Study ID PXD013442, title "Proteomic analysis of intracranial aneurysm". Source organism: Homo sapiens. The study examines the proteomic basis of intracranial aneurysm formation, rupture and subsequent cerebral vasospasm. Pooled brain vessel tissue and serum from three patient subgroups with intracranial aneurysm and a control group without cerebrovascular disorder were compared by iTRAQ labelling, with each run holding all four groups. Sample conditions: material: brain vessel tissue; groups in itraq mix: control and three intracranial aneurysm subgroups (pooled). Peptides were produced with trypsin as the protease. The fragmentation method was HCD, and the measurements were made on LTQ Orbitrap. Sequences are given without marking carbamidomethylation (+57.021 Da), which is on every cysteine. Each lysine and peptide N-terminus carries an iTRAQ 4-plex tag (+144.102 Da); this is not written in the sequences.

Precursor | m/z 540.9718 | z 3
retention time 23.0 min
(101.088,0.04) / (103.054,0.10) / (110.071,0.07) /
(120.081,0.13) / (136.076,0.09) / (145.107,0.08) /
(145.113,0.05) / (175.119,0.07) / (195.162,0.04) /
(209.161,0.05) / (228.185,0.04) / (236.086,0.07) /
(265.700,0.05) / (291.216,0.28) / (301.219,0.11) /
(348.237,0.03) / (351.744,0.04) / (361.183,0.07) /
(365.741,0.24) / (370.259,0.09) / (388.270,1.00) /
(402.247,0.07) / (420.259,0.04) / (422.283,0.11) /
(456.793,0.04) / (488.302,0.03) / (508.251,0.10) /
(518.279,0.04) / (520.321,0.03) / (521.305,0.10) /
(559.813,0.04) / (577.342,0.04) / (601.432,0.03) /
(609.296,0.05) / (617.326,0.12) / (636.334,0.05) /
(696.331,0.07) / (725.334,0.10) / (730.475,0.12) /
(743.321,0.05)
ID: KIAELCDDPK
Match probability: 99%
Other candidates: none in contention
Mods: only the fixed ones | Chemical formula: C62[13C]9H121N16[15N]3O21S | Theoretical neutral mass: 1619.8918 Da | Matched intensity: 56% | Protein's organism: Homo sapiens | Residues the ladder does not order: C6-D7
Ion assignments:
(101.088,0.04) "unassigned" / (103.054,0.10) "unassigned" / (110.071,0.07) "unassigned" /
(120.081,0.13) "unassigned" / (136.076,0.09) "unassigned" / (145.107,0.08) "unassigned" /
(145.113,0.05) "unassigned" / (175.119,0.07) "unassigned" / (195.162,0.04) "unassigned" /
(209.161,0.05) "b1++" / (228.185,0.04) "unassigned" / (236.086,0.07) "unassigned" /
(265.700,0.05) "b2++" / (291.216,0.28) "y1" / (301.219,0.11) "b3++" /
(348.237,0.03) "unassigned" / (351.744,0.04) "unassigned" / (361.183,0.07) "unassigned" /
(365.741,0.24) "b4++" / (370.259,0.09) "y2-H2O" / (388.270,1.00) "y2" /
(402.247,0.07) "unassigned" / (420.259,0.04) "unassigned" / (422.283,0.11) "b5++" /
(456.793,0.04) "unassigned" / (488.302,0.03) "unassigned" / (508.251,0.10) "unassigned" /
(518.279,0.04) "unassigned" / (520.321,0.03) "unassigned" / (521.305,0.10) "unassigned" /
(559.813,0.04) "b7++" / (577.342,0.04) "unassigned" / (601.432,0.03) "b3" /
(609.296,0.05) "unassigned" / (617.326,0.12) "b8++" / (636.334,0.05) "unassigned" /
(696.331,0.07) "unassigned" / (725.334,0.10) "unassigned" / (730.475,0.12) "b4" /
(743.321,0.05) "unassigned"